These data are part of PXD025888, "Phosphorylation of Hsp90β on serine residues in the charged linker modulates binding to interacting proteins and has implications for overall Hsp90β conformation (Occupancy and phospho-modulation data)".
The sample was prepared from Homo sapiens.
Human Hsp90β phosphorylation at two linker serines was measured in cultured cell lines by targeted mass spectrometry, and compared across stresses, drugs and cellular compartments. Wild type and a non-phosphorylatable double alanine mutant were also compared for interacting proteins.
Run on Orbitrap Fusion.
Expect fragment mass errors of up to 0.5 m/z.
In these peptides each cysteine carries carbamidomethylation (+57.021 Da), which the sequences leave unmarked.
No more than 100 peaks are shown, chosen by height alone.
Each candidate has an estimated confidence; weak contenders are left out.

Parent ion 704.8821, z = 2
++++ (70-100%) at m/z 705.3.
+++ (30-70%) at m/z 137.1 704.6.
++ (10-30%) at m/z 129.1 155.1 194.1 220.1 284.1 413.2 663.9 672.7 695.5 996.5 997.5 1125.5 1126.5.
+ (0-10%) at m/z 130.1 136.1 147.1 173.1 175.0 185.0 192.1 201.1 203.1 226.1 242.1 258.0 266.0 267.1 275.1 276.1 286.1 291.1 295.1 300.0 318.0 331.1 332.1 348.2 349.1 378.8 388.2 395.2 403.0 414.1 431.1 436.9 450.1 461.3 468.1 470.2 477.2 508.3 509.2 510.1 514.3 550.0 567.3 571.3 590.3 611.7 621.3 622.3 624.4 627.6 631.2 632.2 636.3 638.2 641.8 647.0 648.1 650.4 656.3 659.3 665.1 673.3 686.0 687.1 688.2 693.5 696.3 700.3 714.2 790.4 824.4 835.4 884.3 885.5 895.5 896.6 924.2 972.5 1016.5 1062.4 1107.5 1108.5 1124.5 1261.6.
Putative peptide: M[+15.9949]K[+8.0142]ETAEAYLGK[+8.0142]K[+8.0142] (almost certain, 99%)
Elemental formula: C42[13C]18H101N9[15N]6O20S | Error: +0.2 ppm | Observed mass: 1407.750 Da | Order not fixed by the main ion series: none
Labelled peaks: 155.1 [y1], 291.1 [y2], 348.2 [y3], 461.3 [y4], 624.4 [y5], 695.5 [y6], 824.4 [y7], 895.5 [y8], 996.5 [y9], 1125.5 [y10], 1261.6 [y11], 284.1 [b2], 413.2 [b3], 514.3 [b4], 714.2 [b6], 137.1 [y1-H2O], 331.1 [y3-NH3], 1107.5 [y10-H2O], 266.0 [b2-H2O], 395.2 [b3-H2O], 567.3 [b5-H2O], 136.1 [imm(Y)], 414.1 [b3 M+1], 896.6 [y8 M+1], 997.5 [y9 M+1], 1126.5 [y10 M+1]